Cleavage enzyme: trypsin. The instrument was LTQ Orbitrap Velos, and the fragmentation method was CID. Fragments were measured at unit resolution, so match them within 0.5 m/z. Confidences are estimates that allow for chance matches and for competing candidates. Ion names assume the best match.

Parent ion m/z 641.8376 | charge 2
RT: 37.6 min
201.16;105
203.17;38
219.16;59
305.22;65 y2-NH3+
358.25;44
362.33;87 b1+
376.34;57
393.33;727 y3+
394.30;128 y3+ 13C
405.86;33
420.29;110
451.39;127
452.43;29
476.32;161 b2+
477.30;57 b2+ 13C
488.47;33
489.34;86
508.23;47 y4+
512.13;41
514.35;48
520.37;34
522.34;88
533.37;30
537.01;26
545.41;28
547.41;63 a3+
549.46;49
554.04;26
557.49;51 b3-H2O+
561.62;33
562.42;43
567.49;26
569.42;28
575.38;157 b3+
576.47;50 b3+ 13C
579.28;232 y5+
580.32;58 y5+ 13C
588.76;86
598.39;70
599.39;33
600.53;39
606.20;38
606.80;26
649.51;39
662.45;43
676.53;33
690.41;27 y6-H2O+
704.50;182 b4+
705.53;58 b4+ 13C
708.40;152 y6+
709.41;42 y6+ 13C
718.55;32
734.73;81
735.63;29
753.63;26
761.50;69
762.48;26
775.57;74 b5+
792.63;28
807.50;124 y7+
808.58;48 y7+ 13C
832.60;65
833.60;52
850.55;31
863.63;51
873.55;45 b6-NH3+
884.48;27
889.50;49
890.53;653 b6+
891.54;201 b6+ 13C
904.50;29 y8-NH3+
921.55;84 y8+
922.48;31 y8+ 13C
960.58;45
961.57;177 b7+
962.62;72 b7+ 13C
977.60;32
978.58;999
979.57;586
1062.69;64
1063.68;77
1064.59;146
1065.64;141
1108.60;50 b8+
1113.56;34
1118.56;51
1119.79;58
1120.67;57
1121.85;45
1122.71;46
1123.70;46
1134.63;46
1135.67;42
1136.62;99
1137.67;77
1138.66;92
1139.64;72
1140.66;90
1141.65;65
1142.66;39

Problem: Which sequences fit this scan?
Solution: {"[+304.2054]-GNVEADAFR": "99%"}

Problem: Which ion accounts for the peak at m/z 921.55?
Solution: Identity of m/z 921.55: y8+ - the last 8 residues (NVEADAFR), charge 1+.